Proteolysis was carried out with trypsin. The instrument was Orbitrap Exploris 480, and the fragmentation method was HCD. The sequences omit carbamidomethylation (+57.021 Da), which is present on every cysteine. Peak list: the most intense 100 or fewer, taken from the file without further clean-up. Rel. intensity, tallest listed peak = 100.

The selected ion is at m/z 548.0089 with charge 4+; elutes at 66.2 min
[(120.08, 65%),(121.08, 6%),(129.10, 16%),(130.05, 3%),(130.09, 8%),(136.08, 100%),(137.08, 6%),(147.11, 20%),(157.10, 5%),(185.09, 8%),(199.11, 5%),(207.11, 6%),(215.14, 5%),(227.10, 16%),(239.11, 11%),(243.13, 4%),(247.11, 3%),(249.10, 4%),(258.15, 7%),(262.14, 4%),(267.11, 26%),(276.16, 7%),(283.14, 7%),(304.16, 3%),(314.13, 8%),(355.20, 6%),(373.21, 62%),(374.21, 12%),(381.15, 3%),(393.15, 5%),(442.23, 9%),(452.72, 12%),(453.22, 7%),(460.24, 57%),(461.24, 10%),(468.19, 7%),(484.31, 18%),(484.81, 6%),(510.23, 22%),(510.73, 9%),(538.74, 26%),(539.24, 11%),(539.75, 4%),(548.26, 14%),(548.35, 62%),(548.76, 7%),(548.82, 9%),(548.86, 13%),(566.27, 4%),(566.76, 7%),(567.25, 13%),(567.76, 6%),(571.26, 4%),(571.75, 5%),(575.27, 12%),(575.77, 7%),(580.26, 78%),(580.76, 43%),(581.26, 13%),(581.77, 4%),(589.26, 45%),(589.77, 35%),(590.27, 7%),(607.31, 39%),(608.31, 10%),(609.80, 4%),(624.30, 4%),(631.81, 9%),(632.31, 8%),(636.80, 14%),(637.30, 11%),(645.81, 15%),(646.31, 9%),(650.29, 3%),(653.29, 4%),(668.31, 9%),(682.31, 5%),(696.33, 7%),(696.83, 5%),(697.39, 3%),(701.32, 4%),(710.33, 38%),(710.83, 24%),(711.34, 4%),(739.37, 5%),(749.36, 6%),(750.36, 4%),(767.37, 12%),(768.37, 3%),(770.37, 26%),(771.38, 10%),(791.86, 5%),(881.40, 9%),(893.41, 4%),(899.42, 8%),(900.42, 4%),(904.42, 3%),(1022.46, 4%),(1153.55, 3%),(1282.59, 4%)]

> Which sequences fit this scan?
1) HENSLSVHDGTLEYFSPEK, probability 0.99

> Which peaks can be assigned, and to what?
y1 147.11
y2 276.16
y3 373.21
y4 460.24
y5 607.31
y5²⁺ 304.16
y6 770.37
y7 899.42
b2 267.11
b3 381.15
b4 468.19
b6 668.31
b7 767.37
b8 904.42
b8²⁺ 452.72
b9²⁺ 510.23
b10²⁺ 538.74
b11²⁺ 589.26
b12²⁺ 645.81
b13²⁺ 710.33
b14²⁺ 791.86
y1-H2O 129.10
y1-NH3 130.09
y2-H2O 258.15
y3-H2O 355.20
y4-H2O 442.23
y7-H2O 881.40
y10-NH3 1153.55
b2-H2O 249.10
b6-H2O 650.29
b7-H2O 749.36
b11-H2O²⁺ 580.26
b12-H2O²⁺ 636.80
b13-H2O²⁺ 701.32
a2 239.11
a7 739.37
int. SP-CO 157.10
int. SP 185.09
int. PE-CO 199.11
int. TL 215.14
int. PE 227.10
int. LE 243.13
int. SPE 314.13
imm F 120.08
imm Y 136.08
imm F M+1 121.08
imm Y M+1 137.08
y3 M+1 374.21
b8²⁺ M+1 453.22
y4 M+1 461.24
b9²⁺ M+1 510.73
b10²⁺ M+1 539.24
b10²⁺ M+2 539.75
b11-H2O²⁺ M+1 580.76
b11-H2O²⁺ M+2 581.26
b11-H2O²⁺ M+3 581.77
b11²⁺ M+1 589.77
b11²⁺ M+2 590.27
y5 M+1 608.31
b12-H2O²⁺ M+1 637.30
b12²⁺ M+1 646.31
b13²⁺ M+1 710.83
b13²⁺ M+2 711.34
b7-H2O M+1 750.36
b7 M+1 768.37
y6 M+1 771.38
y7 M+1 900.42

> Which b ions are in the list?
b2, b3, b4, b6, b7, b8, b9, b10, b11, b12, b13 and b14.

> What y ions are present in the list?
y1, y2, y3, y4, y5, y6 and y7.